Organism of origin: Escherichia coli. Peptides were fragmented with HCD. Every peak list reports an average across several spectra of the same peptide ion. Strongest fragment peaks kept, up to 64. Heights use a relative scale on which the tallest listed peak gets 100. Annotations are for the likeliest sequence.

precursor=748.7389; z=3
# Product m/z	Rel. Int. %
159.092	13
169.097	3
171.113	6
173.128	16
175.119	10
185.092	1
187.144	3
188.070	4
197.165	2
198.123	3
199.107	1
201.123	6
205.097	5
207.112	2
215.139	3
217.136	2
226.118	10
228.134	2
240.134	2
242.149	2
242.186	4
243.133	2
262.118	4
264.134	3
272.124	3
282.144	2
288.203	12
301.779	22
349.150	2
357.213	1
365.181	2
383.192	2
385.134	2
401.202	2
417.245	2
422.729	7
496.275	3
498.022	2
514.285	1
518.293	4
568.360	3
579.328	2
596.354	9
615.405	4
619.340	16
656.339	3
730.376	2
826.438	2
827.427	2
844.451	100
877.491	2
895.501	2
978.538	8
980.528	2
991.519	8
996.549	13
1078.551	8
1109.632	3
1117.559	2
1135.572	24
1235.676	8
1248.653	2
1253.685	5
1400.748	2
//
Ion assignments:
| m/z | ion |
|---|---|
| 175.119 | y1 +R |
| 288.203 | y2 +I |
| 417.245 | y3 +E |
| 518.293 | y4 +T |
| 619.340 | y5 +T |
| 844.451 | y7 +PQ |
| 422.729 | y7²⁺ |
| 991.519 | y8 +F |
| 1078.551 | y9 +S |
| 1135.572 | y10 +G |
| 1248.653 | y11 +I |
| 242.186 | b2 +KL |
| 596.354 | b5 +PAW |
| 895.501 | b8 +PTT |
| 996.549 | b9 +T |
| 1109.632 | b10 +I |
| 1253.685 | b12 +GS |
| 1400.748 | b13 +F |
| 730.376 | y6-NH3 |
| 826.438 | y7-H2O |
| 827.427 | y7-NH3 |
| 1117.559 | y10-H2O |
| 579.328 | b5-NH3 |
| 877.491 | b8-H2O |
| 978.538 | b9-H2O |
| 1235.676 | b12-H2O |
| 568.360 | a5 |
| 169.097 | int(PA) |
| 171.113 | int(IG) |
| 187.144 | int(TI-CO) |
| 198.123 | int(PQ-CO) |
| 199.107 | int(PT) |
| 215.139 | int(TI) |
| 226.118 | int(PQ) |
| 243.133 | int(EI) |
| 401.202 | int(PTTT) |
| 514.285 | int(PTTTI) |
| 159.092 | Imm-W |
Peptide call: KLPAWPTTTIGSFPQTTEIR, very high
Elemental formula: C103H162N26O30
Explained intensity: 76%
Bonds covered: 13 of 19
Residues the ladder does not order: K1-L2, P3-W5, P6-T8, P14-Q15